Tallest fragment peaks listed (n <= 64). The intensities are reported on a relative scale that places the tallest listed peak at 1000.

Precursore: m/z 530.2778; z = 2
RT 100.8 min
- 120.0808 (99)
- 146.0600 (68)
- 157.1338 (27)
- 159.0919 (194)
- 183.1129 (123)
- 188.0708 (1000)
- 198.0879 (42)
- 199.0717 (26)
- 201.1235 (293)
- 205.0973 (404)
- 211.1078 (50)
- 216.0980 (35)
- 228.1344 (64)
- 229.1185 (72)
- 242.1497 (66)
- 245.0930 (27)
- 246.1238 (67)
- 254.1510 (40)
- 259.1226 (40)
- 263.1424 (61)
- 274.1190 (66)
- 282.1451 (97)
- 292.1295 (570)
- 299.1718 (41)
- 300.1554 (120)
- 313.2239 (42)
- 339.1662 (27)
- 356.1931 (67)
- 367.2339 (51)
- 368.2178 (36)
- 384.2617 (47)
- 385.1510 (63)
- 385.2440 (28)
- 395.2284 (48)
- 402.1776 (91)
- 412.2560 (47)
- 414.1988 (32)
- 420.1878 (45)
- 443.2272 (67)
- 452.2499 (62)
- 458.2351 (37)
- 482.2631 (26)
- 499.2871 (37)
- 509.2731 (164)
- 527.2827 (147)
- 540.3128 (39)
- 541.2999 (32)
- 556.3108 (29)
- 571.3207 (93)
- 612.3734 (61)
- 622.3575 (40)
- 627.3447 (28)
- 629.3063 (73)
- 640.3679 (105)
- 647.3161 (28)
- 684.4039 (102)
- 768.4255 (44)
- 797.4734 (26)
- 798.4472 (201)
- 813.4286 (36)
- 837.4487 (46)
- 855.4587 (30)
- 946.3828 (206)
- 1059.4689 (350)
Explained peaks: 159.0919 imm(W), 198.0879 int QS-18, 201.1235 a2, 205.0973 y1, 211.1078 b2-18, 216.0980 int QS, 228.1344 int LGG, 229.1185 b2, 242.1497 int LQ, 274.1190 y2-18, 282.1451 b3-18, 292.1295 y2, 299.1718 int GLQ, 300.1554 b3, 356.1931 int GGLQ, 395.2284 b4-18, 402.1776 y3-18, 420.1878 y3, 452.2499 b5-18, 499.2871 a6, 509.2731 b6-18, 527.2827 b6, 612.3734 a7, 622.3575 b7-18, 629.3063 y6-18, 640.3679 b7, 647.3161 y6, 768.4255 b8, 813.4286 y8-18, 837.4487 b9-18, 855.4587 b9
Likeliest peptide: EVALGGLQSW - high, 99%
Formula: C48H74N12O15 | Theoretical neutral mass: 1058.5397 Da | Mass error: +1.3 ppm | Matched intensity: 50% | Bonds covered: 7 of 9 | Protein match: E3 ubiquitin-protein ligase TRIM35 (TRIM35, Q9UPQ4) | Location: 359-368 | Protein's organism: Homo sapiens | Neutral mass: 1058.541 Da | Residues whose order the peaks leave open: E1-V2

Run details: Sampled organism(s): Homo sapiens. Recorded for this sample: material: primary tumor tissue (large intestine); clinical group: colorectal adenocarcinoma; extract: HLA class I peptides (W6/32 immunoprecipitation). No protease was added before measurement. Data were collected on Orbitrap Ascend.